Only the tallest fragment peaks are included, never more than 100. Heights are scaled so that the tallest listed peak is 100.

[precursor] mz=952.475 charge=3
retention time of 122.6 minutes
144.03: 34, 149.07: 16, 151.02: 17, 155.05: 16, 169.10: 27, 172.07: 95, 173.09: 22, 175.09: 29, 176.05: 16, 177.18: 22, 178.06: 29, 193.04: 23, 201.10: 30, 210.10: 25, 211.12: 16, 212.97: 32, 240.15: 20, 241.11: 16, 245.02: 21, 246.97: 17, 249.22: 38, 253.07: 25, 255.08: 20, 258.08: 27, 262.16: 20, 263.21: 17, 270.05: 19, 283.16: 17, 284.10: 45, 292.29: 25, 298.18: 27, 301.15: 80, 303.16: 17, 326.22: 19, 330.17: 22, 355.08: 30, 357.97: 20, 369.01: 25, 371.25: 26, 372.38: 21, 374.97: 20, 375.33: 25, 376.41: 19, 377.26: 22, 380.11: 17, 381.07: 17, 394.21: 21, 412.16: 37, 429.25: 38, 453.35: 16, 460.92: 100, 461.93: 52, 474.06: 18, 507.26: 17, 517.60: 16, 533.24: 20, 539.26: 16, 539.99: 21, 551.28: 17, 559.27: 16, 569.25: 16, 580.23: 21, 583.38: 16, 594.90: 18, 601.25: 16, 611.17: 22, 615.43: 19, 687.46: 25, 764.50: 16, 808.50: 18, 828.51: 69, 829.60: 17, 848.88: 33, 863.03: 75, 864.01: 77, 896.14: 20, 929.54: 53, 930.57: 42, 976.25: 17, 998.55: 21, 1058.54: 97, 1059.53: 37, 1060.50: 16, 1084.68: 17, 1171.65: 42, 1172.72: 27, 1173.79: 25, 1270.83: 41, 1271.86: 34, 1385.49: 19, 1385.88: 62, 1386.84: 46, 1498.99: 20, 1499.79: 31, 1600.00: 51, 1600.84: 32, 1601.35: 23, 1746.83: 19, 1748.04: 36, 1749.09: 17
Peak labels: 175.09 = y1 | 262.16 = y2 | 375.33 = y3 | 828.51 = y7 | 929.54 = y8 | 1058.54 = y9 | 1171.65 = y10 | 1270.83 = y11 | 1385.88 = y12 | 1600.00 = y14 | 1746.83 = y15 | 583.38 = y15^3 | 172.07 = b1 | 301.15 = b2 | 429.25 = b4 | 283.16 = b2-H2O | 144.03 = a1 | 829.60 = y7+i | 1059.53 = y9+i | 1172.72 = y10+i | 1271.86 = y11+i | 1386.84 = y12+i | 1600.84 = y14+i
Proposed sequence: [+43.0058]-QEAGLGSLFYFTLDVLETGC[+57.0215]HVLSR - fairly high
Modifications: carbamylation on the N-terminus and carbamidomethylation on C20; Molecular formula: C127H195N33O40S; Calculated mass: 2854.3960 Da; Matched intensity: 34%; Cleavages seen: 14 of 24; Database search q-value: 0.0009; Measured neutral mass: 2854.403 Da; Order not fixed by the main ion series: A3-G4, L5-Y10, T12-L13, G19-V22

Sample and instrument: The digesting enzyme was trypsin. The experiment used HCD for fragmentation. Fragments were measured at unit resolution, so match them within 0.5 m/z.